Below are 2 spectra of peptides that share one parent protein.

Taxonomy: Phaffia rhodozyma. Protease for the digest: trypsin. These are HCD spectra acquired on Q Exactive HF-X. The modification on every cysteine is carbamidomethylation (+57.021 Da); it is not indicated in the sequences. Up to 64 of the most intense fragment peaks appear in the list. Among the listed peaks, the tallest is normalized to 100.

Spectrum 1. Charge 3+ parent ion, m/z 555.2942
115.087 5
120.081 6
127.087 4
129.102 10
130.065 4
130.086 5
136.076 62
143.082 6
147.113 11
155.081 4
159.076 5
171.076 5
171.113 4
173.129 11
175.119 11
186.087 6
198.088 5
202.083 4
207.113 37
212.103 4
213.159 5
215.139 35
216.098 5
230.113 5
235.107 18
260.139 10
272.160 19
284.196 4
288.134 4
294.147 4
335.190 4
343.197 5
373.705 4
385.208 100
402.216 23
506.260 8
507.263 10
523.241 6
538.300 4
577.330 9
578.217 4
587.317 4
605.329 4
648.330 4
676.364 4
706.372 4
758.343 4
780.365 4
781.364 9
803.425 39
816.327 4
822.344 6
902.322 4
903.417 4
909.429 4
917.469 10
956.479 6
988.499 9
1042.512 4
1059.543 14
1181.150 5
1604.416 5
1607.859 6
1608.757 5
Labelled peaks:
147.113,y1
335.190,y3
577.330,y4
706.372,y5
803.425,y6
402.216,y6 2+
917.469,y7
988.499,y8
1059.543,y9
235.107,b2
506.260,b5
605.329,b6
676.364,b7
129.102,y1-H2O
130.086,y1-NH3
1042.512,y9-NH3
587.317,b6-H2O
207.113,a2
294.147,a3
115.087,int. AA-CO
143.082,int. AA
159.076,int. AS
171.113,int. VA
186.087,int. AN
212.103,int. NP
213.159,int. LV
230.113,int. ASA
272.160,int. SAL
284.196,int. ALV
343.197,int. ASAL
136.076,immonium Y
Possible sequences: {"YASALVAANPEK[GG]TSK": 0.99}

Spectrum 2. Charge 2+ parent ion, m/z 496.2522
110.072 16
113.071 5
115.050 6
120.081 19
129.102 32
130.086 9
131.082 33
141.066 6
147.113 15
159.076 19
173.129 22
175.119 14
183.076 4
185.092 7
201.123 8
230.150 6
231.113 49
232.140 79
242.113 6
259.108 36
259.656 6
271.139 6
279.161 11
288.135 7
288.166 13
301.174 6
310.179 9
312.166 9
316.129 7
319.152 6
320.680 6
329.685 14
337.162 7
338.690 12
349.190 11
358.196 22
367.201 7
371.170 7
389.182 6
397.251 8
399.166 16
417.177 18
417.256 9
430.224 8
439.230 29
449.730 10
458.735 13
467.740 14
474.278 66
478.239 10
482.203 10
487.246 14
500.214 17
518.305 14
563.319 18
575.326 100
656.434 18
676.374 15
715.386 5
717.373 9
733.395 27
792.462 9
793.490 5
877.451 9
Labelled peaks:
175.119,y1
232.140,y2
474.278,y3
575.326,y4
288.166,y4 2+
676.374,y5
338.690,y5 2+
733.395,y6
367.201,y6 2+
259.108,b2
316.129,b3
417.177,b4
279.161,y4-H2O 2+
329.685,y5-H2O 2+
715.386,y6-H2O
358.196,y6-H2O 2+
399.166,b4-H2O
500.214,b5-H2O
231.113,a2
288.135,a3
389.182,a4
487.246,p-H2O 2+
131.082,int. GT-CO
141.066,int. GT-H2O
159.076,int. GT
120.081,immonium F
Possible sequences: {"[Gln->pyro-Glu]-QFGTTK[GG]GR": 0.99}

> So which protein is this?
60s ribosomal protein l17 l23 (A0A0F7SFQ5).

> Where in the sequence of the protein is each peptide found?
YASALVAANPEKTSK (235-249), QFGTTKGR (308-315).

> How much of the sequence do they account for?
Coverage 6% (23/414 residues).